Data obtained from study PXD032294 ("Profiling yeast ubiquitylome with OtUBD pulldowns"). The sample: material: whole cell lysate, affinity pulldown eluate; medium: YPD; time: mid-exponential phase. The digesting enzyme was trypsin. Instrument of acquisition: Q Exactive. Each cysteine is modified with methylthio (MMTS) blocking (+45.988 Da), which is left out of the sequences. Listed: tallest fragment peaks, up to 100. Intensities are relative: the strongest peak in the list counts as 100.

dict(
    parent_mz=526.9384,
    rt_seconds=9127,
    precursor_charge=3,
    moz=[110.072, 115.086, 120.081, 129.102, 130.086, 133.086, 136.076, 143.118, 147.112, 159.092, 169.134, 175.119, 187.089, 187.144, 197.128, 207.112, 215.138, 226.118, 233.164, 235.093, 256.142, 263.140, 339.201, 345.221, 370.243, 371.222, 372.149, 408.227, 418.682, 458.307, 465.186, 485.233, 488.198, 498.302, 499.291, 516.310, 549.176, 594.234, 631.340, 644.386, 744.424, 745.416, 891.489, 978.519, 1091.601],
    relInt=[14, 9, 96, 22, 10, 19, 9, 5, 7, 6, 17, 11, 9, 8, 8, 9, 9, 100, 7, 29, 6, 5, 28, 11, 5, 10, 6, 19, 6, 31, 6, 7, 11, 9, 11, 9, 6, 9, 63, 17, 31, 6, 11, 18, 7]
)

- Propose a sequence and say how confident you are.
  LCPQISFLDQQLK - 99%

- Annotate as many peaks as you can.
  immonium F at 120.08 | y1-18 at 129.10 | y1-17 at 130.09 | y1 at 147.11 | internal PQ at 226.12 | a2 at 235.09 | internal PQI at 339.20 | y3-18 at 370.24 | y3-17 at 371.22 | internal DQQ at 372.15 | internal LDQQ at 485.23 | b4 at 488.20 | y4-18 at 498.30 | y4-17 at 499.29 | y4 at 516.31 | y5 at 631.34 | y6 at 744.42 | y7 at 891.49 | y8 at 978.52 | y9 at 1091.60

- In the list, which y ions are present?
  y1, y4, y5, y6, y7, y8 and y9.

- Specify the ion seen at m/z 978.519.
  m/z 978.519 = y8; the last 8 residues (SFLDQQLK), charge 1+.

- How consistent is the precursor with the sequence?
  m/z calculated: 526.9388. Resulting error: -0.8 ppm.

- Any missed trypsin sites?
  No.